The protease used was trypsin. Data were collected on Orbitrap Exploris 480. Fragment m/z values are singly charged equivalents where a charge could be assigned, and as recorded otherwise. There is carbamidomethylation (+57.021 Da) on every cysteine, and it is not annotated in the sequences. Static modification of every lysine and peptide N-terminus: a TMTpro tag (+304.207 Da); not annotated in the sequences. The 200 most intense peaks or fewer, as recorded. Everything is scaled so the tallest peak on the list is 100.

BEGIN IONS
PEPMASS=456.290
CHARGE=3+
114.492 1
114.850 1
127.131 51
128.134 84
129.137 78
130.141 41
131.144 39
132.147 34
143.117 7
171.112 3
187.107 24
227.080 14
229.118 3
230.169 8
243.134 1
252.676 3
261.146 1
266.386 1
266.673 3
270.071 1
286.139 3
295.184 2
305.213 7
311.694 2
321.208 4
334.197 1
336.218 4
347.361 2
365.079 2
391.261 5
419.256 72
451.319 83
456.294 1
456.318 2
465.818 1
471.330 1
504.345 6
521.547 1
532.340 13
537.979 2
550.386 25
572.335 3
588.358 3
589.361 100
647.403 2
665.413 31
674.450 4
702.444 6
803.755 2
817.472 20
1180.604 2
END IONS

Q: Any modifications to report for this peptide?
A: No.

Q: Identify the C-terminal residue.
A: Lysine (K).

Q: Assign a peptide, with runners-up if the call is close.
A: NLGIDVK
Match confidence: 0.95

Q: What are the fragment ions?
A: 127.131 [reporter], 128.134 [reporter], 129.137 [reporter], 130.141 [reporter], 131.144 [reporter], 132.147 [reporter], 143.117 [int(LG-CO)], 171.112 [int(LG)], 229.118 [int(ID)], 286.139 [int(GID)], 305.213 [cleaved tag], 391.261 [a1], 419.256 [b1], 451.319 [y1], 504.345 [a2], 532.340 [b2], 550.386 [y2], 572.335 [b3-NH3], 589.361 [b3], 647.403 [y3-H2O], 665.413 [y3], 674.450 [a4], 702.444 [b4], 817.472 [b5]

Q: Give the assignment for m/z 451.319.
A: The m/z 451.319 peak is y1, meaning the last residue (K), charge 1+.

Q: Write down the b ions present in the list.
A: b1, b2, b3, b4 and b5.